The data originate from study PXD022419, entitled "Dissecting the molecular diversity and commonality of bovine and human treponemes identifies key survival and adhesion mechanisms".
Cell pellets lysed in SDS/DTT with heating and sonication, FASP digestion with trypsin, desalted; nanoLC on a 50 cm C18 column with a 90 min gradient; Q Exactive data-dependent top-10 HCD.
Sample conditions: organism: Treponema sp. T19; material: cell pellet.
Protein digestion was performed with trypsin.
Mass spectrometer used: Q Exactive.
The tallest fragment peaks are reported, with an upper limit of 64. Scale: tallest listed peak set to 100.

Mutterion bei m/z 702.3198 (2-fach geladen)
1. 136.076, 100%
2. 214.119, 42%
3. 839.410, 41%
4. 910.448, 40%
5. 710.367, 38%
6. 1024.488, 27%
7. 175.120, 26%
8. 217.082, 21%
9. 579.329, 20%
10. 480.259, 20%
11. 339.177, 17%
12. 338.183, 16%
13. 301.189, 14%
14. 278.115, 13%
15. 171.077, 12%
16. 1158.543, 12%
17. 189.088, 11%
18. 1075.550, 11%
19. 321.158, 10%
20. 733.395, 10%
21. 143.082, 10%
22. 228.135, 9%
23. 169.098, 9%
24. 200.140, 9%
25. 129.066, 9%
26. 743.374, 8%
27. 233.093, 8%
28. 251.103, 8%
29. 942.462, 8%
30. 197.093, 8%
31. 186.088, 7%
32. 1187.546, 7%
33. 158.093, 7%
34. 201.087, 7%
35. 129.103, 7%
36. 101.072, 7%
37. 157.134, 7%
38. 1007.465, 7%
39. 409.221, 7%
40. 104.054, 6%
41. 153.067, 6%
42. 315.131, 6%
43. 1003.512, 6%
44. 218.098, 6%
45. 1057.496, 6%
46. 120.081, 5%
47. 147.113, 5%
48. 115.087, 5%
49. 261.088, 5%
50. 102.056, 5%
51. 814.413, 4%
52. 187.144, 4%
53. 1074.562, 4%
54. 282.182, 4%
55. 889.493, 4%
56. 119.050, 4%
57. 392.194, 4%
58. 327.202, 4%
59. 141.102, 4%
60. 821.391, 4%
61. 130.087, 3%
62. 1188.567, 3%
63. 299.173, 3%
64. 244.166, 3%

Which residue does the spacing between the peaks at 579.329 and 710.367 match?
A gap of 131.038 fits methionine (M), residue mass 131.040.

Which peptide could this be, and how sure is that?
TDYNAEMVAAYR (99%)

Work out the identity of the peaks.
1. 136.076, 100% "imm Y"
2. 214.119, 42% "n/a"
3. 839.410, 41% "y7"
4. 910.448, 40% "y8"
5. 710.367, 38% "y6"
6. 1024.488, 27% "y9"
7. 175.120, 26% "y1"
8. 217.082, 21% "b2"
9. 579.329, 20% "y5"
10. 480.259, 20% "y4"
11. 339.177, 17% "n/a"
12. 338.183, 16% "y2"
13. 301.189, 14% "n/a"
14. 278.115, 13% "internal YN"
15. 171.077, 12% "n/a"
16. 1158.543, 12% "n/a"
17. 189.088, 11% "a2"
18. 1075.550, 11% "n/a"
19. 321.158, 10% "y2-NH3"
20. 733.395, 10% "n/a"
21. 143.082, 10% "internal AA"
22. 228.135, 9% "n/a"
23. 169.098, 9% "n/a"
24. 200.140, 9% "n/a"
25. 129.066, 9% "n/a"
26. 743.374, 8% "n/a"
27. 233.093, 8% "n/a"
28. 251.103, 8% "n/a"
29. 942.462, 8% "n/a"
30. 197.093, 8% "n/a"
31. 186.088, 7% "internal NA"
32. 1187.546, 7% "y10"
33. 158.093, 7% "y1-NH3"
34. 201.087, 7% "internal AE"
35. 129.103, 7% "n/a"
36. 101.072, 7% "n/a"
37. 157.134, 7% "n/a"
38. 1007.465, 7% "y9-NH3"
39. 409.221, 7% "y3"
40. 104.054, 6% "imm M"
41. 153.067, 6% "n/a"
42. 315.131, 6% "internal NAE"
43. 1003.512, 6% "n/a"
44. 218.098, 6% "n/a"
45. 1057.496, 6% "n/a"
46. 120.081, 5% "n/a"
47. 147.113, 5% "n/a"
48. 115.087, 5% "internal AA-CO"
49. 261.088, 5% "n/a"
50. 102.056, 5% "imm E"
51. 814.413, 4% "n/a"
52. 187.144, 4% "n/a"
53. 1074.562, 4% "n/a"
54. 282.182, 4% "n/a"
55. 889.493, 4% "n/a"
56. 119.050, 4% "n/a"
57. 392.194, 4% "y3-NH3"
58. 327.202, 4% "n/a"
59. 141.102, 4% "n/a"
60. 821.391, 4% "n/a"
61. 130.087, 3% "n/a"
62. 1188.567, 3% "n/a"
63. 299.173, 3% "n/a"
64. 244.166, 3% "n/a"

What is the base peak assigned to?
Identity of m/z 136.076: imm Y - the immonium ion of tyrosine.

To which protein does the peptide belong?
M3 family oligoendopeptidase (HMPREF9195_00011, A0AA87THH3, Treponema medium), residues 232 to 243.

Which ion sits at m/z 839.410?
At m/z 839.410: y7, corresponding to the last 7 residues (EMVAAYR), charge 1+.

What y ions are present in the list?
y1, y2, y3, y4, y5, y6, y7, y8, y9 and y10.